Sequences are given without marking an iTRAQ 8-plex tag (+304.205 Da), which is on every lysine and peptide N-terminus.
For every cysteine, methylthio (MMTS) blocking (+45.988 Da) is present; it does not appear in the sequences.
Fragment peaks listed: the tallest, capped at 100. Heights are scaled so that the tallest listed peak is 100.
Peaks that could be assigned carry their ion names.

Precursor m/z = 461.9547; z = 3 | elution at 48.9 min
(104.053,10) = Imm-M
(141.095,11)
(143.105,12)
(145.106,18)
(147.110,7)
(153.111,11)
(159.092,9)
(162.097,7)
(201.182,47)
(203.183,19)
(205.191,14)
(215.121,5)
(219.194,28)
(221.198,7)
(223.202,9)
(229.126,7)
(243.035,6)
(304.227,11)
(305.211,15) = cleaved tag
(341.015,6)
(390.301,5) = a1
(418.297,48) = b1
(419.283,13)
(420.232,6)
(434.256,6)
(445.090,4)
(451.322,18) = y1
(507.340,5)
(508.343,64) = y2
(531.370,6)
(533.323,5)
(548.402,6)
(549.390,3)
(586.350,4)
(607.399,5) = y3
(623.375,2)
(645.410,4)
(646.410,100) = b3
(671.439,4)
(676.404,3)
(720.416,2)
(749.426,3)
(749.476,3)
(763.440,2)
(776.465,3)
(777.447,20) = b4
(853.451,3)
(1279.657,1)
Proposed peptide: LLDMVGK
Match probability: 95%
Alternative assignments: -
Calculated mass: 1382.8417 Da
Error: +0.4 ppm
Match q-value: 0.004
From protein: GTP-binding protein Rheb (RHEB, Q15382)
Protein positions: 103-109
Species: Homo sapiens
Neutral mass: 1382.842 Da

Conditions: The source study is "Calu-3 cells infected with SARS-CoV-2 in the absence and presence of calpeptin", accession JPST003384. The sample under study is from Homo sapiens. Conditions of this sample: strain: Calu-3; material: cells. The proteins had been digested by trypsin. Instrument | TripleTOF 5600.